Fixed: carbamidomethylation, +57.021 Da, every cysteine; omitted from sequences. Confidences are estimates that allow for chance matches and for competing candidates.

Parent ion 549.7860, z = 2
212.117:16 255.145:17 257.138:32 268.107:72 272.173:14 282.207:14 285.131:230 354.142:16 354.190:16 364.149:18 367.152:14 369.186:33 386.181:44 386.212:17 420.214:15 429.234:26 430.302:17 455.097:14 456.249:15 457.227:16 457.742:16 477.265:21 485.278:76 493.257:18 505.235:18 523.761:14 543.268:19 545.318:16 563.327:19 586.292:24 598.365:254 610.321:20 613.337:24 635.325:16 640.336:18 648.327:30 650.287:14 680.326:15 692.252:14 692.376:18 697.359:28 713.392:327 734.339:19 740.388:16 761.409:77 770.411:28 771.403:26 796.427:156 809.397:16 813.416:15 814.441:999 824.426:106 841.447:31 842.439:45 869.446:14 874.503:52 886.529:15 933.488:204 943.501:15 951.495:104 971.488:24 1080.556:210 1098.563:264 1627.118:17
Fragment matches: 272.173 y2 +PR; 386.212 y3 +N; 485.278 y4 +V; 598.365 y5 +L; 713.392 y6 +D; 814.441 y7 +T; 951.495 y8 +H; 285.131 b2 +FH; 386.181 b3 +T; 255.145 y2-NH3; 369.186 y3-NH3; 796.427 y7-H2O; 933.488 y8-H2O; 809.397 b7-H2O; 257.138 a2; 1098.563 parent; 354.142 int HTD; 429.234 int TDLV
Proposed peptides: {"FHTDLVNPR": "99%"}
Chemical formula: C49H75N15O14; Mass error: -4.0 ppm; Backbone bonds with an ion: 7 of 8; Specificity: one end was not made by the enzyme

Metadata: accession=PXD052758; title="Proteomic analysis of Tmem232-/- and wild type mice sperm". This one is from Mus musculus. The sample: material: sperm from caudal epididymis; time: 8 weeks old; multiplexed genotypes: Tmem232 knockout and wild type. Protease for the digest: trypsin. Recorded on timsTOF Pro. Multiply charged fragments may be listed at their singly charged m/z, since the data were charge-deconvoluted.